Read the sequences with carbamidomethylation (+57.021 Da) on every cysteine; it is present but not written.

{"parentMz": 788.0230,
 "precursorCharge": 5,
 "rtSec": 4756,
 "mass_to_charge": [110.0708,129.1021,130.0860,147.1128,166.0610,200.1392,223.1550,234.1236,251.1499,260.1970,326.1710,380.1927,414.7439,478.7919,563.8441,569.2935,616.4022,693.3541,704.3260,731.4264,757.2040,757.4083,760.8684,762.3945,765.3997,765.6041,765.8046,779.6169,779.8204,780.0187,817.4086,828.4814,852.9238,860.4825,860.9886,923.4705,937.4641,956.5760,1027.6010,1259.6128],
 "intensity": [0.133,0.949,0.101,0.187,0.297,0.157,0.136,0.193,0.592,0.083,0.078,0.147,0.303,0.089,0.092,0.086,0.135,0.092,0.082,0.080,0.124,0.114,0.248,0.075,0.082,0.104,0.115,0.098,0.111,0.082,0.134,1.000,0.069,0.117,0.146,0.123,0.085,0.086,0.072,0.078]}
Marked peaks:
y1 +K	147.11
y2 +L	260.20
y6	616.40
y7 +D	731.43
y8 +P	828.48
y8^2+	414.74
y9 +K	956.58
y9^2+	478.79
y11^2+ +VA	563.84
y16^2+	860.48
y33^5+	765.40
b2 +IH	251.15
b3 +E	380.19
b12^2+	760.87
b13^2+ +L	817.41
b14^2+ +A	852.92
b23^3+	937.46
y1-H2O	129.10
y1-NH3	130.09
a2	223.16
internal AK	200.14
internal PDL	326.17
internal PDLTAA	569.29
immonium H	110.07
y33^5+ M+1	765.60
y33^5+ M+2	765.80
y16^2+ M+1	860.99
Call: IHEEEVRELQEQLARQQ[Deamidated]VHVELDVAKPDLTAALK (outside chance); or IHEEEVRELQEQLARQ[Deamidated]QVHVELDVAKPDLTAALK (outside chance); or IHEEEVRELQEQLARQQVHVELDVAKPDLTAALK as its M+1 isotope (outside chance)
From protein: Glial fibrillary acidic protein (GFAP, P14136); Position in protein: 203-236; Neutral mass: 3935.079 Da

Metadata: The sample was obtained from Homo sapiens. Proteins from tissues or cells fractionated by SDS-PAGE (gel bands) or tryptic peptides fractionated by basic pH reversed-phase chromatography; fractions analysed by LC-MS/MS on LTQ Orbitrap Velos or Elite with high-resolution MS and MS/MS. Recorded for this sample: clinical group: histologically normal; time: adult; material: spinal cord; extract: basic reversed-phase peptide fractionation; method: basic reversed-phase fractionation, LTQ Orbitrap Elite; fraction: 15. Protease for the digest: trypsin. The data were collected using HCD fragmentation.